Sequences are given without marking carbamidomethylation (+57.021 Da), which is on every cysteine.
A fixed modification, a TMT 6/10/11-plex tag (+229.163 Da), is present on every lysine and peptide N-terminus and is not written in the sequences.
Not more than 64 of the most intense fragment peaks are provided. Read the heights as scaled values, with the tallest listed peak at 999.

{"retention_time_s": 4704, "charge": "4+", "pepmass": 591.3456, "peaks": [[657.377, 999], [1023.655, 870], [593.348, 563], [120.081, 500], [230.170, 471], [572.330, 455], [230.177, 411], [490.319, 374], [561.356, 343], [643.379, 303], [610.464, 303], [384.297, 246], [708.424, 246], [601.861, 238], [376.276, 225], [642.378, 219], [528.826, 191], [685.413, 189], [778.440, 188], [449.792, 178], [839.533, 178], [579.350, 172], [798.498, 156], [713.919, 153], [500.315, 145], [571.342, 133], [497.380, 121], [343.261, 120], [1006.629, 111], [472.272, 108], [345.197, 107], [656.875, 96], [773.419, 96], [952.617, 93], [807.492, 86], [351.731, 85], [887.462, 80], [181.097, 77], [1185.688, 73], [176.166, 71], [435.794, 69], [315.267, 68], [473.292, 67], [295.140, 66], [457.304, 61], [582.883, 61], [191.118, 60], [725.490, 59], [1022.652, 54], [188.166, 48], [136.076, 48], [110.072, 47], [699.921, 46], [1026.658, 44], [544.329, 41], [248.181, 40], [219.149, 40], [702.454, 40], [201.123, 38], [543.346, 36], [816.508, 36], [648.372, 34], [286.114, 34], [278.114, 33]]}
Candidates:
1. DKPVTGEQIEVFANK, probability 0.99
Formula: C98[13C]12H179N22[15N]3O31
Theoretical neutral mass: 2361.3512 Da
Error: +0.9 ppm
Intensity explained: 47%
Cleavages seen: 13 of 14
Source protein: THO complex subunit 1 (THOC1, Q96FV9)
Protein positions: 566-580
Taxon: Homo sapiens
Measured neutral mass: 2361.353 Da
Residues whose order the peaks leave open: P3-V4
What each peak is:
mz,ion
120.081,imm(F)
201.123,internal VT
230.170,cleaved tag
345.197,b1
351.731,b2(2+)
376.276,y1
449.792,b4(2+)
473.292,y2-NH3
490.319,y2
500.315,b5(2+)
528.826,b6(2+)
543.346,y3-H2O
544.329,y3-NH3
561.356,y3
593.348,b7(2+)
648.372,b8-H2O(2+)
657.377,b8(2+)
702.454,b2
708.424,y4
713.919,b9(2+)
778.440,b10(2+)
807.492,y5
1185.688,b7

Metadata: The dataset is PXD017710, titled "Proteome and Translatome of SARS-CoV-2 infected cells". The biological material was derived from Homo sapiens. Sample conditions: run type: fraction series; material: cells; fraction: 5. The digesting enzyme was trypsin. Run on Q Exactive HF, fragmented with HCD.